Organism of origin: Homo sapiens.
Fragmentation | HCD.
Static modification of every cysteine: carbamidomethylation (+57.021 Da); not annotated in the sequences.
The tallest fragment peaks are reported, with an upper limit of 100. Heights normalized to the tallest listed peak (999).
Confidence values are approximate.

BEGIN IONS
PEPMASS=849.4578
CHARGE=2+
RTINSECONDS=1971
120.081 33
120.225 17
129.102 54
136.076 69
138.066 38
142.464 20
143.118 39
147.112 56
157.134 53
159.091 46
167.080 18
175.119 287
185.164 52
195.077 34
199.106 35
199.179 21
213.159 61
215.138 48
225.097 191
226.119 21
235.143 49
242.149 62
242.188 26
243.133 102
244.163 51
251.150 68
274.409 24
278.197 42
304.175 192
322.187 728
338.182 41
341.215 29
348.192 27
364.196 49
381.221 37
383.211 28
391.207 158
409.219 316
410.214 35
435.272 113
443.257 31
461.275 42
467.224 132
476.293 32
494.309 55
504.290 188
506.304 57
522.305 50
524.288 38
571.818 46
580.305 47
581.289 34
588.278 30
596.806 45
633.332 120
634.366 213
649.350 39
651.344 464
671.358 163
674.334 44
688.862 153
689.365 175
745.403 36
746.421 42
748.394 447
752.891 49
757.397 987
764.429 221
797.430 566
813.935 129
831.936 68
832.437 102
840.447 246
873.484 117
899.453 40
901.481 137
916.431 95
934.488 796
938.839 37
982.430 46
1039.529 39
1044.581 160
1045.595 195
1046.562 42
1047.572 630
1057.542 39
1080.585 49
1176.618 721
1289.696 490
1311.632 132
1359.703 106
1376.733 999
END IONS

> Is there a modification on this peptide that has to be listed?
Nope.

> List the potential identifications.
ALHSLELHYQAFLR (almost certain)

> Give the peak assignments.
120.08: imm. F, 136.08: imm. Y, 157.13: a(2), 175.12: y(1), 215.14: int. LE-CO, 225.10: int. HS, 243.13: int. LE, 251.15: int. LH, 304.18: b(3)-H2O, 322.19: b(3), 338.18: int. LHS, 381.22: a(4), 391.21: b(4)-H2O, 409.22: b(4), 435.27: y(3), 467.22: int. HSLE, 494.31: a(5), 504.29: b(5)-H2O, 506.30: y(4), 522.31: b(5), 524.29: y(8)++, 580.31: y(9)-NH3++, 596.81: b(10)++, 633.33: b(6)-H2O, 634.37: y(5), 651.34: b(6), 688.86: y(11)++, 689.37: y(11)++ 13C, 746.42: b(7)-H2O, 748.39: y(12)-H2O++, 757.40: y(12)++, 764.43: b(7), 797.43: y(6), 813.94: y(13)++, 840.45: prec-H2O++, 901.48: b(8), 934.49: y(7), 1047.57: y(8), 1176.62: y(9), 1289.70: y(10), 1359.70: y(11)-NH3, 1376.73: y(11)

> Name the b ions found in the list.
b3, b4, b5, b6, b7, b8 and b10.

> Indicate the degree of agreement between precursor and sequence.
From the calculated m/z, 849.4597, an error of -2.3 ppm follows.